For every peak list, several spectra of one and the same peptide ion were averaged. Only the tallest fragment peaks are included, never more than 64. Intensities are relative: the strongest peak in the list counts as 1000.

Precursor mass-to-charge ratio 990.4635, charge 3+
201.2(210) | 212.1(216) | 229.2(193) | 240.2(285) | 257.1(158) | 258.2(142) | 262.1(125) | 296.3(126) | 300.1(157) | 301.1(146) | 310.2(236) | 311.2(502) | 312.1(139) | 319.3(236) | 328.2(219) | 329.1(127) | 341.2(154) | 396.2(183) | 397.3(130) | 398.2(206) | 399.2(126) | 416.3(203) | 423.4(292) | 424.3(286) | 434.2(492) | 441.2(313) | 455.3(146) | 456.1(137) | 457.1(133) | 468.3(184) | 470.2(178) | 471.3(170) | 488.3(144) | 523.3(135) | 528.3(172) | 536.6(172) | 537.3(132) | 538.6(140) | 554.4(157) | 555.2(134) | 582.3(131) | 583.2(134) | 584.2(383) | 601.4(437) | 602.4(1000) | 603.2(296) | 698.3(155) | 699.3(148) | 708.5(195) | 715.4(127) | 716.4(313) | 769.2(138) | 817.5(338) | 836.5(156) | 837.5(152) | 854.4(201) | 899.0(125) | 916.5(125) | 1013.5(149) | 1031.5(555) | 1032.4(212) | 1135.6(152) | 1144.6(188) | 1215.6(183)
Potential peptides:
1. QQALINGEWLDANN(deam)GEAIDVTNPAN(deam)GDK (confidence 80%)
2. QQALINGEWLDAN(deam)NGEAIDVTNPAN(deam)GDK (confidence 15%)
Too few site-determining ions to place the modification firmly.
Assigned peaks (best match):
262.1: y2
319.3: y3
434.2: y4
602.4: y6
716.4: y7
817.5: y8
916.5: y9
1031.5: y10
1144.6: y11
1215.6: y12
257.1: b2
328.2: b3
441.2: b4
554.4: b5
854.4: b8
416.3: y4-H2O
584.2: y6-H2O
698.3: y7-H2O
1013.5: y10-H2O
240.2: b2-NH3
310.2: b3-H2O
311.2: b3-NH3
836.5: b8-H2O
229.2: a2
603.2: y6 isotope
1032.4: y10 isotope

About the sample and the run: organism=Escherichia coli. Fragmented by HCD. MS2 resolution: low (0.5 m/z tolerance).